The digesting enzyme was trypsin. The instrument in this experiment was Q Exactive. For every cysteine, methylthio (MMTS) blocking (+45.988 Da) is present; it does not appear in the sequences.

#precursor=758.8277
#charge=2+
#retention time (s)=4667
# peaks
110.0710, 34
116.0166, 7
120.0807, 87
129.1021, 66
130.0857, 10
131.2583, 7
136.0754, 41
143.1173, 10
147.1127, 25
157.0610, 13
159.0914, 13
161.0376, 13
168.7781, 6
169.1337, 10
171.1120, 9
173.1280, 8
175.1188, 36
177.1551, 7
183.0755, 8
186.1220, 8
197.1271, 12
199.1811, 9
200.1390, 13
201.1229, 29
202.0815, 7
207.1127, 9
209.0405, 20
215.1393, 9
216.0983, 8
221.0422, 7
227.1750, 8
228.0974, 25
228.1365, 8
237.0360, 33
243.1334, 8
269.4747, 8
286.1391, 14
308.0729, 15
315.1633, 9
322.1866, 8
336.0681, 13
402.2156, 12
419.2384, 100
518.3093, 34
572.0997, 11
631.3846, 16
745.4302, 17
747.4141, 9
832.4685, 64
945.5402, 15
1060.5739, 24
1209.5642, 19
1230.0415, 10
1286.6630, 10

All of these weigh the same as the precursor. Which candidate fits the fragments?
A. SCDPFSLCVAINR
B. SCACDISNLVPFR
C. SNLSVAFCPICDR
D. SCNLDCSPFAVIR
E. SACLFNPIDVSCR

Option B, SCACDISNLVPFR.

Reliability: 99%
Fragment annotation:
120.0807: immonium F
169.1337: int. VP-CO
173.1280: int. IS-CO
175.1188: y_1
197.1271: int. VP
201.1229: int. IS
202.0815: int. SN
209.0405: a_2
221.0422: int. CA
237.0360: b_2
308.0729: b_3
315.1633: int. ISN
322.1866: y_2
336.0681: int. ACD
402.2156: y_3-NH3
419.2384: y_3
518.3093: y_4
572.0997: b_5
631.3846: y_5
745.4302: y_6
832.4685: y_7
945.5402: y_8
1060.5739: y_9
1209.5642: y_10